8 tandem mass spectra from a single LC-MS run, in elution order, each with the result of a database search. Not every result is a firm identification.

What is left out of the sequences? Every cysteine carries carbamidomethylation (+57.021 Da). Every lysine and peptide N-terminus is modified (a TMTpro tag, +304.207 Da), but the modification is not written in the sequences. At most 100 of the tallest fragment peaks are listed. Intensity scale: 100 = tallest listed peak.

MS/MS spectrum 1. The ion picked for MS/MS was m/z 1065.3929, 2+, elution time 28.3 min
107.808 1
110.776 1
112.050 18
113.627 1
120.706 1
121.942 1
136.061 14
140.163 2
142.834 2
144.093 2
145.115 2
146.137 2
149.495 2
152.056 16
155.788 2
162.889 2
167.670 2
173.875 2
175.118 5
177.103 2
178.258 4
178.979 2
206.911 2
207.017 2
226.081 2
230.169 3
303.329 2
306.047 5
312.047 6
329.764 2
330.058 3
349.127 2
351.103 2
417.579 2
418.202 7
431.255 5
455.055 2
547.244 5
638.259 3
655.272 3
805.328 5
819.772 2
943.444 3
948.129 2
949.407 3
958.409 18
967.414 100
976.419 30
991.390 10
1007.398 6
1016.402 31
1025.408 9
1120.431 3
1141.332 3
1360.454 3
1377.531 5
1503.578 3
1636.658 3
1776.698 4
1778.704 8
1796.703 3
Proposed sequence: GS(ph)GS(ph)EQEGEEEEGGER (95%)
Formula: C70[13C]7H123N21[15N]2O43P2
Fragment annotation: 175.118 y1 | 418.202 y4 | 431.255 b2-H3PO4 | 547.244 y5 | 655.272 b4-H3PO4 | 805.328 y7 | 991.390 y9 | 1016.402 p-H3PO4^2+ | 1120.431 y10 | 1377.531 y12 | 1503.578 y14-H3PO4

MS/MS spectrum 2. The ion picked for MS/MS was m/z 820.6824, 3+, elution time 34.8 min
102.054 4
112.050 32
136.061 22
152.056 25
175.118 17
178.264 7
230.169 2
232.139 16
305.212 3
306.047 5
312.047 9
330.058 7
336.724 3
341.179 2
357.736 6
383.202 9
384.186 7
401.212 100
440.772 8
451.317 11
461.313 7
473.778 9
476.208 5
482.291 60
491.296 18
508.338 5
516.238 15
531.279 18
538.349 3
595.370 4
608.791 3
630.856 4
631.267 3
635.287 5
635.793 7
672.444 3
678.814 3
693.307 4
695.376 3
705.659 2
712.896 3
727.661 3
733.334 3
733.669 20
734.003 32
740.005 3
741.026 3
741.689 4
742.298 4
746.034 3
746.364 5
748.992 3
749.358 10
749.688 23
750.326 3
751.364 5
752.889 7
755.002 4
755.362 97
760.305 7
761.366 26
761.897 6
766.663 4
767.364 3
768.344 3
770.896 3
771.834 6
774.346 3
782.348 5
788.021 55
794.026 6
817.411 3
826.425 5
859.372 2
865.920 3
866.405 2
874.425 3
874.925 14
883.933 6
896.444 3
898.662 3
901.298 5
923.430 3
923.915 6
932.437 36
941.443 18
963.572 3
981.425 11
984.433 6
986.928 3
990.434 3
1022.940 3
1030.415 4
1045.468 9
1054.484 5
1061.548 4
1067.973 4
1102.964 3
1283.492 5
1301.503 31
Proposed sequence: RPRPS(ph)T(ph)PAEEDEDDPER (95%)
Formula: C88[13C]7H153N27[15N]2O43P2
Fragment annotation: 102.054 imm E | 175.118 y1 | 305.212 tag ion | 357.736 b3^2+ | 383.202 y3-H2O | 384.186 y3-NH3 | 401.212 y3 | 440.772 b5-H3PO4^2+ | 461.313 b1 | 516.238 y4 | 531.279 b6-H3PO4^2+ | 631.267 y5 | 742.298 y6-H2O | 760.305 y6 | 788.021 p-H3PO4^3+ | 866.405 b12-H3PO4^2+ | 923.915 b13-H3PO4^2+ | 981.425 b14-H3PO4^2+ | 1030.415 b14^2+ | 1061.548 b6-H3PO4 | 1283.492 y11-H2O | 1301.503 y11

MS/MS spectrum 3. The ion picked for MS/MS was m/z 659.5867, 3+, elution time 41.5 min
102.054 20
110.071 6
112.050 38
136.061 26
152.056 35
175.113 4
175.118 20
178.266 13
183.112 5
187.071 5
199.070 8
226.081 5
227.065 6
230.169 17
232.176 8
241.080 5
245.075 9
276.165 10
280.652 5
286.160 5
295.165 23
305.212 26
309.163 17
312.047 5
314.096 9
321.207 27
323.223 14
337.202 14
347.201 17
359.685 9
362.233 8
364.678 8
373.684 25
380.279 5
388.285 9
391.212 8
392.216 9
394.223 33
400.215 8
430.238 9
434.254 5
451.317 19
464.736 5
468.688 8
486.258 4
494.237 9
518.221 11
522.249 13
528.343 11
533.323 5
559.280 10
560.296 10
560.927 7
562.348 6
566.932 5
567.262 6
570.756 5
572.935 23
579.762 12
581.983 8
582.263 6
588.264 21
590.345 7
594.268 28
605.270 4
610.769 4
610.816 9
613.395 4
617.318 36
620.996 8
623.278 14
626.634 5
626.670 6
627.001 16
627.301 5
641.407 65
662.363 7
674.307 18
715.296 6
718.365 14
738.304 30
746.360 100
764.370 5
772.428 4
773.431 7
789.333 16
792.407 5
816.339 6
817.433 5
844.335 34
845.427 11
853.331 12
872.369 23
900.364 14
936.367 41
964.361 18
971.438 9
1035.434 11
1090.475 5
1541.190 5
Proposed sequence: GES(ph)GEVT(ph)DDEM(ox)ATR (95%)
Formula: C65[13C]7H120N18[15N]2O38P2S
Fragment annotation: 102.054 imm E | 175.118 y1 | 276.165 y2 | 305.212 tag ion | 347.201 y3 | 362.233 b1 | 430.238 y4-CH4SO | 468.688 y8-H3PO4^2+ | 494.237 y4 | 518.221 y9-H3PO4^2+ | 559.280 y5-CH4SO | 560.296 b3-H3PO4 | 605.270 y5-H2O | 617.318 b4-H3PO4 | 623.278 y5 | 674.307 y6-CH4SO | 715.296 b4 | 738.304 y6 | 746.360 b5-H3PO4 | 789.333 y7-CH4SO | 816.339 a5 | 844.335 b5 | 845.427 b6-H3PO4 | 853.331 y7 | 936.367 y8-H3PO4 | 1035.434 y9-H3PO4

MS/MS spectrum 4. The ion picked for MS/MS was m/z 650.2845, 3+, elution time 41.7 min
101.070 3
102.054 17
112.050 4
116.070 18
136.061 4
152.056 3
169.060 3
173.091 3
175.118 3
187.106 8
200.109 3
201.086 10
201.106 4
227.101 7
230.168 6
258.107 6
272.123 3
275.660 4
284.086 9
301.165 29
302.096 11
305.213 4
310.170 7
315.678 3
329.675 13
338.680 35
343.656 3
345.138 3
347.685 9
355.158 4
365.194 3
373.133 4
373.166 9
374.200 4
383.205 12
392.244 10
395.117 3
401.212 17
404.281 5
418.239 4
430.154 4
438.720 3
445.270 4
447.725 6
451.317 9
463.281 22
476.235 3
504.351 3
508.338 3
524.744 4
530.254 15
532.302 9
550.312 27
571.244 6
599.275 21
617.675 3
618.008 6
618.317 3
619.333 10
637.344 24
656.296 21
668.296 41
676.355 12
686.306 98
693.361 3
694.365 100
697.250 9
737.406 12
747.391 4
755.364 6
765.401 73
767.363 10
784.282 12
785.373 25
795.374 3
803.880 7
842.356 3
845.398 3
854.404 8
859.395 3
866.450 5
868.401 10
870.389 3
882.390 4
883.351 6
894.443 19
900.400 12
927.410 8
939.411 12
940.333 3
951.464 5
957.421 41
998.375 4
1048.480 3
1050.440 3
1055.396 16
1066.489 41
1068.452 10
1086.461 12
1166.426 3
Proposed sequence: SASSGAEGDVSS(ph)EREP (98%)
Formula: C68[13C]7H123N20[15N]2O36P
Fragment annotation: 102.054 imm E | 116.070 y1 | 173.091 internal-AE-CO | 187.106 internal-VS | 201.086 internal-AE | 227.101 y2-H2O | 258.107 internal-GAE | 272.123 internal-GDV | 284.086 internal-EGD-H2O | 302.096 internal-EGD | 305.213 tag ion | 343.656 y6-H3PO4^2+ | 345.138 internal-SGAE | 373.133 internal-AEGD | 383.205 y3-H2O | 392.244 b1 | 401.212 y3 | 445.270 b2-H2O | 463.281 b2 | 530.254 y4 | 532.302 b3-H2O | 550.312 b3 | 599.275 y5-H3PO4 | 619.333 b4-H2O | 637.344 b4 | 676.355 b5-H2O | 686.306 y6-H3PO4 | 694.365 b5 | 697.250 y5 | 737.406 a6 | 747.391 b6-H2O | 765.401 b6 | 784.282 y6 | 785.373 y7-H3PO4 | 803.880 b14-H3PO4^2+ | 866.450 a7 | 868.401 b15-H3PO4^2+ | 883.351 y7 | 894.443 b7 | 900.400 y8-H3PO4 | 951.464 b8 | 957.421 y9-H3PO4 | 998.375 y8 | 1048.480 b9-H2O | 1055.396 y9 | 1066.489 b9 | 1086.461 y10-H3PO4 | 1166.426 y10-H2O

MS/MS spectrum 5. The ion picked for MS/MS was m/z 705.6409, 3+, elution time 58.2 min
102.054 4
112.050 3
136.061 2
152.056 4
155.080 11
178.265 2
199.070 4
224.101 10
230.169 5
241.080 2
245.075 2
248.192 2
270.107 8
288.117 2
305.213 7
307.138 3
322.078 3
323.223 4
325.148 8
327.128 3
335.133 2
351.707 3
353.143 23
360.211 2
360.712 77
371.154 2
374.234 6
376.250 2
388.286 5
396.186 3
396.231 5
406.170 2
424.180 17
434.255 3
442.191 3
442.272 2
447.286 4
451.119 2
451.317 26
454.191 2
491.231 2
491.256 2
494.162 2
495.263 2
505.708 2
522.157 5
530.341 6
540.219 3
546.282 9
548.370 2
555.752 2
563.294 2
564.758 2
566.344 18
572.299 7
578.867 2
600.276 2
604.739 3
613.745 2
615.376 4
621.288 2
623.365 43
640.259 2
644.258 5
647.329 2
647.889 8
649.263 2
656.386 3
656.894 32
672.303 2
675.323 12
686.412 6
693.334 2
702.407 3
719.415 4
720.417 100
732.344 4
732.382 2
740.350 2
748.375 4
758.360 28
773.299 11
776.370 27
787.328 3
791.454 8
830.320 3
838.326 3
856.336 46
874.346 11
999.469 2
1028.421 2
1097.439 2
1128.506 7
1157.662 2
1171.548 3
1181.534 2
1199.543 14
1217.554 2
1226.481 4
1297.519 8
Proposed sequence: S(ph)GDETPGS(ph)EAPGDK (98%)
Formula: C69[13C]14H135N17[15N]4O38P2
Fragment annotation: 102.054 imm E | 155.080 internal-PG | 245.075 internal-DE | 270.107 internal-PGD | 305.213 tag ion | 322.078 internal-PGS(ph) | 351.707 y4-H2O^2+ | 360.712 y4^2+ | 396.231 y5^2+ | 451.119 internal-PGS(ph)E | 451.317 y1 | 495.263 y7-H3PO4^2+ | 522.157 internal-PGS(ph)EA | 546.282 b3-H3PO4 | 566.344 y2 | 572.299 y9-H3PO4^2+ | 621.288 y9^2+ | 623.365 y3 | 644.258 b3 | 675.323 b4-H3PO4 | 702.407 y4-H2O | 720.417 y4 | 773.299 b4 | 776.370 b5-H3PO4 | 791.454 y5 | 856.336 b5-H2O | 874.346 b5 | 1028.421 b7 | 1097.439 b8-H3PO4 | 1226.481 b9-H3PO4 | 1297.519 b10-H3PO4

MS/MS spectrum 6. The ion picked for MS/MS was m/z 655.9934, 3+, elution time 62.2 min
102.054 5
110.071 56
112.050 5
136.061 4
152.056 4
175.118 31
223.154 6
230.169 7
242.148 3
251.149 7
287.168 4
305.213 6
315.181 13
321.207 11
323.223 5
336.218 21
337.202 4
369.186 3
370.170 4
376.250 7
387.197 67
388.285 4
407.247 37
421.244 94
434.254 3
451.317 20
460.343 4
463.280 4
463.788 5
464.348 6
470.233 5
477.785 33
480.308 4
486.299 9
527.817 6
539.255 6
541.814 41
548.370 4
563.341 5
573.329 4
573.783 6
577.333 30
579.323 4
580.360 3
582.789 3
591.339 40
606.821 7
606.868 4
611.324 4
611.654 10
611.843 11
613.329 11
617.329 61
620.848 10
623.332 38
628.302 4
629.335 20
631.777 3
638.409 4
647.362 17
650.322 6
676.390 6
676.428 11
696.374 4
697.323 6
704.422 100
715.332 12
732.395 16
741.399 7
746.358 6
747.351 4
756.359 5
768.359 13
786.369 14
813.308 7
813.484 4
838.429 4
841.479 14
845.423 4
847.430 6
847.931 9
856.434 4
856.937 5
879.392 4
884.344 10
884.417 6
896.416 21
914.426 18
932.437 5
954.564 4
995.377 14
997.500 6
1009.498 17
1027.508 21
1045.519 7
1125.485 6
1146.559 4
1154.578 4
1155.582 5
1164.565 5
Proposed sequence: ASQLHLQASAST(ph)PDR (90%)
Formula: C73[13C]7H134N23[15N]2O30P
Fragment annotation: 110.071 imm H | 175.118 y1 | 223.154 internal-LH-CO | 242.148 internal-QL | 251.149 internal-LH | 305.213 tag ion | 369.186 y3-H2O | 370.170 y3-NH3 | 376.250 b1 | 387.197 y3 | 421.244 b5^2+ | 463.280 b2 | 470.233 y4-H3PO4 | 477.785 b6^2+ | 541.814 b7^2+ | 563.341 a3 | 573.329 b3-H2O | 577.333 b8^2+ | 582.789 y11-H3PO4^2+ | 591.339 b3 | 611.843 b9-H2O^2+ | 620.848 b9^2+ | 623.332 p-H3PO4^3+ | 628.302 y6-H3PO4 | 631.777 y11^2+ | 647.362 b10-H2O^2+ | 650.322 p-NH3^3+ | 676.428 a4 | 704.422 b4 | 715.332 y7-H3PO4 | 741.399 b12-H3PO4^2+ | 786.369 y8-H3PO4 | 813.308 y7 | 813.484 a5 | 841.479 b5 | 884.344 y8 | 914.426 y9-H3PO4 | 954.564 b6 | 995.377 y9-NH3 | 1027.508 y10-H3PO4 | 1125.485 y10 | 1164.565 y11-H3PO4

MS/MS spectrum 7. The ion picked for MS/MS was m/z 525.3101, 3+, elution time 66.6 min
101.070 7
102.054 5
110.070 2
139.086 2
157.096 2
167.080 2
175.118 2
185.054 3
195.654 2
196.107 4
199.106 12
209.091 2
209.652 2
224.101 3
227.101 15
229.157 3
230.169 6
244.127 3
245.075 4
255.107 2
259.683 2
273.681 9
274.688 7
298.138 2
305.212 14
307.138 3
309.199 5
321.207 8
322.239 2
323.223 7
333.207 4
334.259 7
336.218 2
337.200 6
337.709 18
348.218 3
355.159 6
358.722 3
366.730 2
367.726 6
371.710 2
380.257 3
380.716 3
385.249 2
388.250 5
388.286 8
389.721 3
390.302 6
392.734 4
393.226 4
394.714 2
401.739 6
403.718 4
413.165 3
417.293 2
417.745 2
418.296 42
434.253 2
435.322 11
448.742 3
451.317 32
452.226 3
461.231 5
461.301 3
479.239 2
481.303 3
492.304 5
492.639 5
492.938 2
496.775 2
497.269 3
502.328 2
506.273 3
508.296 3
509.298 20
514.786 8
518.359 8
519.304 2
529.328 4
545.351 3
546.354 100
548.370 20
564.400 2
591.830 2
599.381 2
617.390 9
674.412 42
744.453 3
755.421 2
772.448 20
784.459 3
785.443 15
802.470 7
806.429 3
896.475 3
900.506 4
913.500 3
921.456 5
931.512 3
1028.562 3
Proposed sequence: LQPEQGS(-h2o)PK (90%)
Formula: C58[13C]14H118N14[15N]4O20
Fragment annotation: 101.070 imm Q | 102.054 imm E | 139.086 internal-S(-h2o)P-CO | 167.080 internal-S(-h2o)P | 199.106 internal-PE-CO | 209.091 internal-PE-H2O | 224.101 internal-GS(-h2o)P | 227.101 internal-PE | 255.107 internal-QGS(-h2o) | 274.688 y2^2+ | 305.212 tag ion | 309.199 y3^2+ | 337.709 y4^2+ | 355.159 internal-QPE | 390.302 a1 | 392.734 y5-H2O^2+ | 393.226 y5-NH3^2+ | 401.739 y5^2+ | 418.296 b1 | 451.317 y1 | 506.273 y7-NH3^2+ | 514.786 y7^2+ | 518.359 a2 | 519.304 p-H2O^3+ | 529.328 b2-NH3 | 546.354 b2 | 548.370 y2 | 599.381 y3-H2O | 617.390 y3 | 674.412 y4 | 744.453 a4 | 755.421 b4-NH3 | 772.448 b4 | 784.459 y5-H2O | 785.443 y5-NH3 | 802.470 y5 | 900.506 b5 | 913.500 y6-H2O | 931.512 y6 | 1028.562 y7

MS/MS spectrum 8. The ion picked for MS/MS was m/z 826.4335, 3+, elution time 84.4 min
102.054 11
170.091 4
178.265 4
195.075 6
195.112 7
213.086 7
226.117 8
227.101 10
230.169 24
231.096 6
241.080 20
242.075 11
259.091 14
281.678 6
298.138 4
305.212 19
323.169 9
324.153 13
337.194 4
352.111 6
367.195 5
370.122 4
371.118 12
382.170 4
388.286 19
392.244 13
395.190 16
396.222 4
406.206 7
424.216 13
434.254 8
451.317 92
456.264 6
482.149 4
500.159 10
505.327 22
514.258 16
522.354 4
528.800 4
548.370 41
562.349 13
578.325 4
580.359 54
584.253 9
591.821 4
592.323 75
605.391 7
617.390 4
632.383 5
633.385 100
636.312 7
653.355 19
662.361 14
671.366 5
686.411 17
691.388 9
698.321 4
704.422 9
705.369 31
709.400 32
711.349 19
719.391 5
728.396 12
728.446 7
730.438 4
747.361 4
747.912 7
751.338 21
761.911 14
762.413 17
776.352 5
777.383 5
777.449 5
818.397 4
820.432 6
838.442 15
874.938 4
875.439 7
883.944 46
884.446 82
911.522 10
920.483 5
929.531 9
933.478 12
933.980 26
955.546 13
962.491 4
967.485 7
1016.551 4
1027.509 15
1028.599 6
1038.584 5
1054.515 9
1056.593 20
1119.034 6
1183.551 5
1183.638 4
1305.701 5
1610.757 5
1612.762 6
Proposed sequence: SIQPPQTPPEAPQSS(ph)PK (80%); or SIQPPQTPPEAPQS(ph)SPK (20%)
Too few site-determining ions to place the modification firmly.
Fragment annotation, assuming the first: 102.054 imm E | 298.138 internal-PEA | 305.212 tag ion | 323.169 internal-QPP | 324.153 internal-PPE | 392.244 b1 | 395.190 internal-PPEA | 424.216 internal-PPQT | 451.317 y1 | 505.327 b2 | 514.258 y6^2+ | 548.370 y2 | 605.391 a3 | 617.390 y3-H3PO4 | 633.385 b3 | 662.361 y10-H3PO4^2+ | 704.422 y4-H3PO4 | 711.349 y10^2+ | 730.438 b4 | 820.432 p-H2O^3+ | 929.531 y6-H3PO4 | 955.546 b6 | 1027.509 y6 | 1028.599 a7 | 1038.584 b7-H2O | 1056.593 b7

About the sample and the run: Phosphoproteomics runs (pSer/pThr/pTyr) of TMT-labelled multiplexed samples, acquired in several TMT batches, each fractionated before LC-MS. Digestion was done with trypsin. The peptide ions were fragmented by HCD.